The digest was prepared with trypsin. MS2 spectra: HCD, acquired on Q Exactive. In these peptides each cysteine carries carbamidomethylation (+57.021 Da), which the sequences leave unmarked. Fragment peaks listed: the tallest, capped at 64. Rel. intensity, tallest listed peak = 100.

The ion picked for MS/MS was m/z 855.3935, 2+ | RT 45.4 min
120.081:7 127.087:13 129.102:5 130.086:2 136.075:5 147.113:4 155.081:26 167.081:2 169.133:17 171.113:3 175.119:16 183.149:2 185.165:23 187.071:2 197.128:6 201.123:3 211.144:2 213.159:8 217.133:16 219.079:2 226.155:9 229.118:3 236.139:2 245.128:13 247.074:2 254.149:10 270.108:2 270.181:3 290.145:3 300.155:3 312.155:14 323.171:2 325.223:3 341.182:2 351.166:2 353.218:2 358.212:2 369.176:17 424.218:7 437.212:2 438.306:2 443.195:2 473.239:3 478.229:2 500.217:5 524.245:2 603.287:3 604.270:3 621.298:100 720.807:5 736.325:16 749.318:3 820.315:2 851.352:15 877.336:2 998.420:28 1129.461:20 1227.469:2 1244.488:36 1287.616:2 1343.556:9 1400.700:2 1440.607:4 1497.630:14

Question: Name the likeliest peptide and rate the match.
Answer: LVGPVDMFDDPSFDR
Conf.: confident, 99%
Close rivals: -

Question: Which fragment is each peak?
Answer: 120.081 immonium F; 127.087 internal GP-CO; 155.081 internal GP; 169.133 internal PV-CO; 175.119 y1+; 185.165 a2+; 197.128 internal PV; 213.159 b2+; 219.079 internal DM-CO; 247.074 internal DM; 254.149 internal VGP; 270.181 b3+; 290.145 y2+; 312.155 internal PVD; 353.218 internal VGPV; 369.176 internal GPVD; 437.212 y3+; 443.195 internal PVDM; 524.245 y4+; 603.287 y5-H2O+; 604.270 y5-NH3+; 621.298 y5+; 720.807 y12++; 736.325 y6+; 749.318 y13++; 851.352 y7+; 998.420 y8+; 1129.461 y9+; 1227.469 y10-NH3+; 1244.488 y10+; 1343.556 y11+; 1440.607 y12+; 1497.630 y13+

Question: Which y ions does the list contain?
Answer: y1, y2, y3, y4, y5, y6, y7, y8, y9, y10, y11, y12 and y13.

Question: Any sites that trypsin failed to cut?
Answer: None.

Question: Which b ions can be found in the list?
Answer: b2 and b3.